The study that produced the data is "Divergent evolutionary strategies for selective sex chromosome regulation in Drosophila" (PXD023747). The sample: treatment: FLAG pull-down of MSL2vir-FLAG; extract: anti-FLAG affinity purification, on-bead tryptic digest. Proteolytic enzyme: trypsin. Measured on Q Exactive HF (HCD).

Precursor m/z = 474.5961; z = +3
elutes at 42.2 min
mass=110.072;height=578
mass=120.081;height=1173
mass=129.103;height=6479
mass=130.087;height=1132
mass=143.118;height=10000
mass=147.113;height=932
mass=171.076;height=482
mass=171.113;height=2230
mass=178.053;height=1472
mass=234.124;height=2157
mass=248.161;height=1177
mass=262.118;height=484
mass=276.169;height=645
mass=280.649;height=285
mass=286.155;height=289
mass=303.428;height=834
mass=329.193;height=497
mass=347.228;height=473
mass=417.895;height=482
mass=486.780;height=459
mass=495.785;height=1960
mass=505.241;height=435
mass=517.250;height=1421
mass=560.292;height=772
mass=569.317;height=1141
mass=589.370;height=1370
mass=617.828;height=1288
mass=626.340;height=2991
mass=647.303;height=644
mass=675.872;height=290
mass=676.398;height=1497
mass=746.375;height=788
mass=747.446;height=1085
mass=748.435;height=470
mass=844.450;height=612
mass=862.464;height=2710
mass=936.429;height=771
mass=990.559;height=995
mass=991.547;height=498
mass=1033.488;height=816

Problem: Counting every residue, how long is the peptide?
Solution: A total of 14 residues.

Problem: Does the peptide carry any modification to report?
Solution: No reportable modification.

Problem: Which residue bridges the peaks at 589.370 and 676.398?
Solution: Delta = 87.028; match: serine (S) (residue mass 87.032).

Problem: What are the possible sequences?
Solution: AVNFKDASGGKVTK
ID confidence: 99%

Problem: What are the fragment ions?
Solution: 143.118 is a2, 129.103 is y1-H2O, 626.340 is y12^2+, 862.464 is y9, 171.113 is b2, 234.124 is internal NF-CO, 495.785 is y10^2+, 676.398 is y7, 589.370 is y6, 617.828 is y12-NH3^2+, 248.161 is y2, 120.081 is immonium F, 569.317 is y11^2+, 130.087 is y1-NH3, 747.446 is y8, 990.559 is y10, 147.113 is y1, 746.375 is b7, 276.169 is internal FK, 844.450 is y9-H2O, 262.118 is internal NF, 417.895 is y12^3+, 347.228 is y3, 486.780 is y10-H2O^2+, 505.241 is internal NFKD, 675.872 is y13^2+